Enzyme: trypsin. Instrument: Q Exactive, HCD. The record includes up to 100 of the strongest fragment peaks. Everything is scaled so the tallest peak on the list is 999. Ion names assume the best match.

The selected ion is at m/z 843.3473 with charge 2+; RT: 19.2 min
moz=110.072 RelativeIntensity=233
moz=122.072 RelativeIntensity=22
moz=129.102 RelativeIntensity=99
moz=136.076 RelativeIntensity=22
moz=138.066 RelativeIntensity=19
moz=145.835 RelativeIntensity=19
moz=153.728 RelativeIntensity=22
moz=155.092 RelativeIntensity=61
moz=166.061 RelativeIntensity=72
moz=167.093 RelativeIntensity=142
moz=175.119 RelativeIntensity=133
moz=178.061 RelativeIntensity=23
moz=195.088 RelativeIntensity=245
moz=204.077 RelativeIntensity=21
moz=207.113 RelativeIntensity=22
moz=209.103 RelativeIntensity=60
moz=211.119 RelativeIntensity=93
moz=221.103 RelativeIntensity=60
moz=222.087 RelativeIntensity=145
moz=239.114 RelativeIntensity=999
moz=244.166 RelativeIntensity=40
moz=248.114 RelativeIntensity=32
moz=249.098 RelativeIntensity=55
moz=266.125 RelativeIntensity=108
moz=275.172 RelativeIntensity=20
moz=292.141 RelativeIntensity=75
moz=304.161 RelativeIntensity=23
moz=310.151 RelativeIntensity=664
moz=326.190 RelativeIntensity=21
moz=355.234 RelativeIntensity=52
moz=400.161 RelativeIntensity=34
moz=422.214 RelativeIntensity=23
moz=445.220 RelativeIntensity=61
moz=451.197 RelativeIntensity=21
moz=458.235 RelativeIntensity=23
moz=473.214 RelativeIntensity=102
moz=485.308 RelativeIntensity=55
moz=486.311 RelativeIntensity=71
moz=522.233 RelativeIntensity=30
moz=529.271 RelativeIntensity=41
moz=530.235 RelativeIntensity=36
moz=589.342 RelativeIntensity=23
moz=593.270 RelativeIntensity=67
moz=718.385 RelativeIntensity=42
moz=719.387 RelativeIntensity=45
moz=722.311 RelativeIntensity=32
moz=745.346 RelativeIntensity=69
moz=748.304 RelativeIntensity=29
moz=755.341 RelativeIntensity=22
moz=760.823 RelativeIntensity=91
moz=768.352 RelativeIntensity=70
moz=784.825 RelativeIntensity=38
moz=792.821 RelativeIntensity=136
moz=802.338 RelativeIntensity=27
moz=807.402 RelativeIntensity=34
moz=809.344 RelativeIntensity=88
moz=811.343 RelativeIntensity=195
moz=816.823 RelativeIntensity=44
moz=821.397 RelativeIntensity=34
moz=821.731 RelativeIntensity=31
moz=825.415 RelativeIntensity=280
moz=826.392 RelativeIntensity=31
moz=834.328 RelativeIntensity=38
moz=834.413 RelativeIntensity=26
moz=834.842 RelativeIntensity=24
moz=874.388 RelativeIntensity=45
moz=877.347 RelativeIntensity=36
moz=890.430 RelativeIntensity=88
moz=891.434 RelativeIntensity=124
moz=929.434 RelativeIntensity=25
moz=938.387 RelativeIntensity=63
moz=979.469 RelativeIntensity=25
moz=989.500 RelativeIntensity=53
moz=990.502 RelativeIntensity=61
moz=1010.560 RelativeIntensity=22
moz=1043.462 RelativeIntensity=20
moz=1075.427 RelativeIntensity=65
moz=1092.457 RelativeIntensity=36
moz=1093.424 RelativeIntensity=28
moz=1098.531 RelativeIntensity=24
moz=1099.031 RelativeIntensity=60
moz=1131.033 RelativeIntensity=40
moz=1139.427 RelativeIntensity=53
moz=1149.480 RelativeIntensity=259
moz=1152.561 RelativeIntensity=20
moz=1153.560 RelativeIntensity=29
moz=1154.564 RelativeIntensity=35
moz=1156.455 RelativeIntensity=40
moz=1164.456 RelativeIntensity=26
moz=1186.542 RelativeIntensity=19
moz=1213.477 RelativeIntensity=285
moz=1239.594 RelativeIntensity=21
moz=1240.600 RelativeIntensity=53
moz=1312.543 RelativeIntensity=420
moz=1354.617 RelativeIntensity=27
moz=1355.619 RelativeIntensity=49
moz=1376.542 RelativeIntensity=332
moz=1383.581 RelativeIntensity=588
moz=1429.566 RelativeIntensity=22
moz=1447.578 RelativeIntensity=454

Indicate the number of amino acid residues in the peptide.
14 residues long.

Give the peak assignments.
175.119 = y1+ +R | 304.161 = y2+ +E | 451.197 = y3+ +M[Oxidation] | 522.233 = y4+ +A | 593.270 = y5+ +A | 722.311 = y6+ +E | 809.344 = y7+ +S | 938.387 = y8+ +E | 1156.455 = y9+ +W[Dioxidation] | 1213.477 = y10+ +G | 1376.542 = y11+ +Y | 1447.578 = y12+ +A | 792.821 = y13++ +H | 239.114 = b2+ +TH | 310.151 = b3+ +A | 473.214 = b4+ +Y | 530.235 = b5+ +G | 748.304 = b6+ +W[Dioxidation] | 877.347 = b7+ +E | 1093.424 = b9+ +SE | 1164.456 = b10+ +A | 458.235 = y4-CH4SO+ | 529.271 = y5-CH4SO+ | 745.346 = y7-CH4SO+ | 874.388 = y8-CH4SO+ | 1092.457 = y9-CH4SO+ | 1139.427 = y9-NH3+ | 1149.480 = y10-CH4SO+ | 1312.543 = y11-CH4SO+ | 1383.581 = y12-CH4SO+ | 1429.566 = y12-H2O+ | 760.823 = y13-CH4SO++ | 221.103 = b2-H2O+ | 292.141 = b3-H2O+ | 211.119 = a2+ | 445.220 = a4+ | 811.343 = precursor-CH4SO++ | 209.103 = internal HA | 110.072 = immonium H | 136.076 = immonium Y

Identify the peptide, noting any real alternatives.
THAYGW[Dioxidation]ESEAAM[Oxidation]ER [0.90]

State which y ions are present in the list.
y1, y2, y3, y4, y5, y6, y7, y8, y9, y10, y11, y12 and y13.

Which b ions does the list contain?
b2, b3, b4, b5, b6, b7, b9 and b10.

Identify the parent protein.
Cysteine desulfurase (NFS1, Q9Y697), residues 92 to 105.